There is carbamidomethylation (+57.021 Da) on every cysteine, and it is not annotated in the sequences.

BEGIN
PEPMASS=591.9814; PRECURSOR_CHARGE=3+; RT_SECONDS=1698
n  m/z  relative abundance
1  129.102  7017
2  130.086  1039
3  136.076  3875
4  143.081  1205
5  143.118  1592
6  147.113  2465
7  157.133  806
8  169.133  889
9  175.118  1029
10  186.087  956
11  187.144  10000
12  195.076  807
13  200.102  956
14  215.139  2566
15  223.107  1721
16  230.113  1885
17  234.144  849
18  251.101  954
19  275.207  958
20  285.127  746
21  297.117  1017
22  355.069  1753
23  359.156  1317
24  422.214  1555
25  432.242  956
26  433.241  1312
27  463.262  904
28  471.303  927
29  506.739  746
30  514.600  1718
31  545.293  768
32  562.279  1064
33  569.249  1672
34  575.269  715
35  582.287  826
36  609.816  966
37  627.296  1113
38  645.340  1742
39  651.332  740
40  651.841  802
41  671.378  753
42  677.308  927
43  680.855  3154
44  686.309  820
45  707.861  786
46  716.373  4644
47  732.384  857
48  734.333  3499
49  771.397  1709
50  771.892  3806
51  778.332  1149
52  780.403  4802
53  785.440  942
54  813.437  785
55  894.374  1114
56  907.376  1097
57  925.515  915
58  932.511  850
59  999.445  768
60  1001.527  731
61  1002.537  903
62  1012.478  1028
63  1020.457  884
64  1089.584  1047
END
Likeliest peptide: TLQAAAESAAKAEQEKK [0.99]
Modified residues: none | Precursor error: -2.5 ppm | Intensity explained: 52%
Ion assignments:
147.11,y1
275.21,y2
732.38,y6
1089.58,y10
545.29,y10++
609.82,y11++
645.34,y12++
680.86,y13++
716.37,y14++
780.40,y15++
215.14,b2
129.10,y1-H2O
130.09,y1-NH3
707.86,y14-NH3++
771.40,y15-H2O++
771.89,y15-NH3++
187.14,a2
143.08,internal AA
200.10,internal QA
230.11,internal SAA
359.16,internal AAES

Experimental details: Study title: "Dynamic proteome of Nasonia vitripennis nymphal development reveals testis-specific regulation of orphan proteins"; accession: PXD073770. Taxon: Nasonia vitripennis. Digestion of the proteins employed trypsin. Instrument of acquisition: Q Exactive HF.